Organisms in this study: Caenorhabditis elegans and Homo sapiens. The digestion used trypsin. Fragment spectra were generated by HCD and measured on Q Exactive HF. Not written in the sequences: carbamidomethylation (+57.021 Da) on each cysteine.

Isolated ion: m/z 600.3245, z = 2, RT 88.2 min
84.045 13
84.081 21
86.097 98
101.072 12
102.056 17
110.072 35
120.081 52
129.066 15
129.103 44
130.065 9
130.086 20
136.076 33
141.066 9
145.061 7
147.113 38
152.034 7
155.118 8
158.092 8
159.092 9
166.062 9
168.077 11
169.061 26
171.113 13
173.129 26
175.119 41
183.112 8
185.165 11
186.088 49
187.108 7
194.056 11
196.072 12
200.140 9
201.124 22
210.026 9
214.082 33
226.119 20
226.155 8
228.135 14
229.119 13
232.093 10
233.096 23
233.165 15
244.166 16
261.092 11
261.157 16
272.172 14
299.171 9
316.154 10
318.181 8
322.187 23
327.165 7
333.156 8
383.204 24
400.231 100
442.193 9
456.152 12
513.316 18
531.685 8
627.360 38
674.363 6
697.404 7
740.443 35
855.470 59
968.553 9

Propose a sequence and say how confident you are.
GSSLDLNIPQR
How sure: 0.99

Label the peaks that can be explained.
y1 +R at 175.119; y3 +PQ at 400.231; y4 +I at 513.316; y5 +N at 627.360; y6 +L at 740.443; y7 +D at 855.470; y8 +L at 968.553; b2 +GS at 145.061; b3 +S at 232.093; y1-NH3 at 158.092; y3-NH3 at 383.204; b3-H2O at 214.082; b4-H2O at 327.165; b5-H2O at 442.193; imm(Q-NH3) at 84.045; imm(L/I) at 86.097; imm(Q) at 101.072

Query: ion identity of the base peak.
The peak at m/z 400.231 comes from y3, that is, the last 3 residues (PQR), charge 1+.

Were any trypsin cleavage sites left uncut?
There are none.

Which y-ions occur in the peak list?
y1, y3, y4, y5, y6, y7 and y8.